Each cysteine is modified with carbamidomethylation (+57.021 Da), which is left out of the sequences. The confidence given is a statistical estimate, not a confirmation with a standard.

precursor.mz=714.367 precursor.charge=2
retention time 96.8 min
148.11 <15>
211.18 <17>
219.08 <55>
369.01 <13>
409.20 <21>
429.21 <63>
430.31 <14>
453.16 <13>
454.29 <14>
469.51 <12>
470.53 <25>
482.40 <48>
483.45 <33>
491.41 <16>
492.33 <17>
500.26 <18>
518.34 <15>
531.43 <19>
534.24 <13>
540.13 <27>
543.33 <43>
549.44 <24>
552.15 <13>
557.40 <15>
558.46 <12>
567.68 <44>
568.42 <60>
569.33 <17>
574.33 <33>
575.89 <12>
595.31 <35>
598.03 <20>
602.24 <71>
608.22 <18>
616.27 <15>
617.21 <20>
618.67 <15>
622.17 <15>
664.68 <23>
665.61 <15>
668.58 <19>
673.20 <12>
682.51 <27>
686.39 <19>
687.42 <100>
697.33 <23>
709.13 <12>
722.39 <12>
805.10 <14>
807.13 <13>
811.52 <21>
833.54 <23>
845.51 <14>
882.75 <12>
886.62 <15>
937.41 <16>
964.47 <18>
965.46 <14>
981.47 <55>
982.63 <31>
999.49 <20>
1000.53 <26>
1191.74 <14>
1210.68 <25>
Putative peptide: IDGPVISESTPIAE
How sure: 0.99
Modifications: none; Monoisotopic mass: 1426.7191 Da; Bond coverage: 7 of 13; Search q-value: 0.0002; Source protein: Lamina-associated polypeptide 2, isoforms beta/gamma (TMPO, P42167); Residues: 270-283; Observed mass: 1426.719 Da; Stretches of unproven order: I1-V5, S9-T10, P11-I12
Peaks accounted for:
mz,ion
148.11,y1
219.08,y2
429.21,y4
617.21,y6
833.54,y8
482.40,b5
595.31,b6
682.51,b7
811.52,b8
999.49,b10
211.18,b2-H2O
1191.74,b12-H2O
454.29,a5
430.31,y4 isotope

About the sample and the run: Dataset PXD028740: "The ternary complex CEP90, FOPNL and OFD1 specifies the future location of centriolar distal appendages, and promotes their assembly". Sample source (organism): Homo sapiens. The sample: strain: HEK293 Flp-In T-REx; material: centrosome-nucleus complexes; extract: streptavidin pull-down (BioID). Digestion of the proteins employed trypsin. MS/MS on Orbitrap Fusion, fragmentation by CID. Expect fragment mass errors of up to 0.5 m/z.